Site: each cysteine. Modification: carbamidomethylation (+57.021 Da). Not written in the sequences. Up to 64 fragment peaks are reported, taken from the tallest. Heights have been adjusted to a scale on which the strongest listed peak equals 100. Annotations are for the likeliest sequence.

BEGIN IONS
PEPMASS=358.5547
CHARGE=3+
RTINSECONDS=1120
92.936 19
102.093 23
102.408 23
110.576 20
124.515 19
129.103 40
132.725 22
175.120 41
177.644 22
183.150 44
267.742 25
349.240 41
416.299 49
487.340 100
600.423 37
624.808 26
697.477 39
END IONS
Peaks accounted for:
- 175.120: y1 +R
- 416.299: y3 +LK
- 487.340: y4 +A
- 600.423: y5 +I
- 697.477: y6 +P
- 349.240: y6++
Assignment: M[Oxidation]TKPIALKR [0.99]
Formula: C47H88N14O12S | Calculated monoisotopic mass: 1072.6427 Da | Precursor error: -0.4 ppm | Bonds covered: 5 of 8 | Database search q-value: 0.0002 | Order not shown by the fragments: M1-K3, L7-K8

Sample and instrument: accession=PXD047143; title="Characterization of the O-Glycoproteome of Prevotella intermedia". The material is from Prevotella intermedia ATCC 25611 = DSM 20706. Cells lysed and fractionated; SDS-PAGE into 12 gel segments, in-gel trypsin digestion; Dionex UHPLC with Orbitrap Fusion Lumos, FAIMS, HCD/CID/ETD/EThcD. The sample: strain: ATCC 25611. The proteins underwent trypsin digestion. Mass spectrometer: Orbitrap Fusion Lumos.